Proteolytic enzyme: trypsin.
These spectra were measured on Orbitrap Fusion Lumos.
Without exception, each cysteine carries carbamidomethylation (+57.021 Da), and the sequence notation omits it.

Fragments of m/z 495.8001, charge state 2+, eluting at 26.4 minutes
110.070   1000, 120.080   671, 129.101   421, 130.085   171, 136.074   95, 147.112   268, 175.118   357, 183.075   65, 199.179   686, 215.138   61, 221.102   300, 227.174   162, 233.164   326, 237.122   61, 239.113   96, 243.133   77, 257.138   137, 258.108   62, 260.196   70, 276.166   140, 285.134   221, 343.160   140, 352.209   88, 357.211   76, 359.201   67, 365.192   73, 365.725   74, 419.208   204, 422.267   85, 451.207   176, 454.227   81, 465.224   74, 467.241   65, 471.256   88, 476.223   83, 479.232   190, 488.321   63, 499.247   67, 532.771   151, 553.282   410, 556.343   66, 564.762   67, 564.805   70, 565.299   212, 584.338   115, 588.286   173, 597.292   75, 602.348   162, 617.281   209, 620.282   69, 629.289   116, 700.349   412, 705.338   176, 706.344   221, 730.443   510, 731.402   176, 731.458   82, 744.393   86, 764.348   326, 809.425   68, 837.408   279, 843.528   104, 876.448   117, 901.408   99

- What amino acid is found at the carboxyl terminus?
  K, that is, lysine.

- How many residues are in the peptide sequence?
  Residues: 8.

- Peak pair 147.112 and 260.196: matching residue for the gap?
  The peaks are 113.084 apart, matching leucine or isoleucine (L/I) with residue mass 113.084.

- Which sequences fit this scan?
  FLKDNLIK (98%)

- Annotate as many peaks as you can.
  imm F (120.080), y1-18 (129.101), y1-17 (130.085), y1 (147.112), a2 (233.164), y2 (260.196), internal-DNL (343.160), y6-17(2+) (357.211), y6(2+) (365.725), y7(2+) (422.267), internal-LKDN (471.256), y5-18 (584.338), y5 (602.348), y6 (730.443), b6 (731.402), y7 (843.528)

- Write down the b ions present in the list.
  b6.

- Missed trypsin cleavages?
  1, on the C-terminal side of K3.